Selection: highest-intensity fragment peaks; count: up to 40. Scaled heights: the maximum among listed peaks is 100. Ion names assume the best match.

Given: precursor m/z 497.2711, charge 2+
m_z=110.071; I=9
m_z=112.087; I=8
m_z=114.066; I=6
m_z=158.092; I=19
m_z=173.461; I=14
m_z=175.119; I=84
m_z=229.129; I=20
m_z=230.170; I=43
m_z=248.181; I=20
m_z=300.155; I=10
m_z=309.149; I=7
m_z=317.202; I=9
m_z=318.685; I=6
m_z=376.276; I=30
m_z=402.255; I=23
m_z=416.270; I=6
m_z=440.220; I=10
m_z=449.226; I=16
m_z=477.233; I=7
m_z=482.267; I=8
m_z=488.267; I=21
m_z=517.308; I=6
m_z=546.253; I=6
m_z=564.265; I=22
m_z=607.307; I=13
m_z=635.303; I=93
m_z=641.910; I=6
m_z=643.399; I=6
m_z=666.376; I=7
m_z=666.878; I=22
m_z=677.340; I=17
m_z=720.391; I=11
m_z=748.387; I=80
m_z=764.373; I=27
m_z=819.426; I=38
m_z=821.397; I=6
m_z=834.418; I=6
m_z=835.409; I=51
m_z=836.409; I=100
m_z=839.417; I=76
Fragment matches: y1 +R 175.119 | y5 517.308 | y6 +C(+57.02) 677.340 | b1 +(+229.16)-S 317.202 | b2 +C(+57.02) 477.233 | b3 +S 564.265 | b4 +A 635.303 | b5 +L 748.387 | b6 +A 819.426 | y1-NH3 158.092 | y2-NH3 229.129 | b3-H2O 546.253 | a4 607.307 | a5 720.391 | prec-H2O++ 488.267 | imm(R-NH3) 112.087 | cleaved tag 230.170
Ranking:
#1 (+229.16)-SC(+57.02)SALAR [0.99]
Theoretical neutral mass: 992.5276 Da; Bond coverage: 6 of 6; Species: Homo sapiens; Order not shown by the fragments: none

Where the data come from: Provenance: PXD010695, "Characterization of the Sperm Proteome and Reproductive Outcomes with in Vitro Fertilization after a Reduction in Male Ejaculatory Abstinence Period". The sample analysed here came from Homo sapiens. Sample conditions: material: sperm from semen; clinical group: normal. The digest was prepared with trypsin. Instrument used: Orbitrap Fusion. Fragmentation used: HCD.